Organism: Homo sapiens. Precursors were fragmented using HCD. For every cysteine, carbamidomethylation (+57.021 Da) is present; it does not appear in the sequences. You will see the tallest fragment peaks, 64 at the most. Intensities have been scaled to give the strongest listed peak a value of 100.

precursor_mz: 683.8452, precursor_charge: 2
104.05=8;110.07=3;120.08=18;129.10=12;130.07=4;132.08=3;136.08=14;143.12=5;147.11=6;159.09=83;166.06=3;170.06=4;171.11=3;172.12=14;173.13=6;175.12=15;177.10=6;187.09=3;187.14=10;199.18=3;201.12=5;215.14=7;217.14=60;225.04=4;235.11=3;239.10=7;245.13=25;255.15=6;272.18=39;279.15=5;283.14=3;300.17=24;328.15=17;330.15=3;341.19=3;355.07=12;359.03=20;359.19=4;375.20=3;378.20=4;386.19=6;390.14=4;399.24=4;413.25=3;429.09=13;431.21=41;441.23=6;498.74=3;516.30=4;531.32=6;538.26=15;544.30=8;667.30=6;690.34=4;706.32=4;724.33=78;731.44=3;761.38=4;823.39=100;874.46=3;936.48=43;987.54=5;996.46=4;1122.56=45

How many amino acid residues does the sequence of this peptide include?
The peptide is 11 residues long.

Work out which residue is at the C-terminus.
Arginine, i.e. R.

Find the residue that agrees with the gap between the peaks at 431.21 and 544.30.
It works out to 113.09, which fits leucine or isoleucine (L/I) (residue mass 113.08).

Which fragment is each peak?
104.05: imm(M)
136.08: imm(Y)
159.09: imm(W)
175.12: y1
217.14: a2
235.11: YA internal
245.13: b2
272.18: IW-CO internal
300.17: IW internal
375.20: y3
399.24: WIV internal
413.25: IWI internal
431.21: b3
516.30: a4
538.26: y4
544.30: b4
667.30: y5
706.32: y6-H2O
724.33: y6
823.39: y7
936.48: y8
1122.56: y9

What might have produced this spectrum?
MIWIVGEYAER
Confidence: 0.99

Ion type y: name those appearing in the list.
y1, y3, y4, y5, y6, y7, y8 and y9.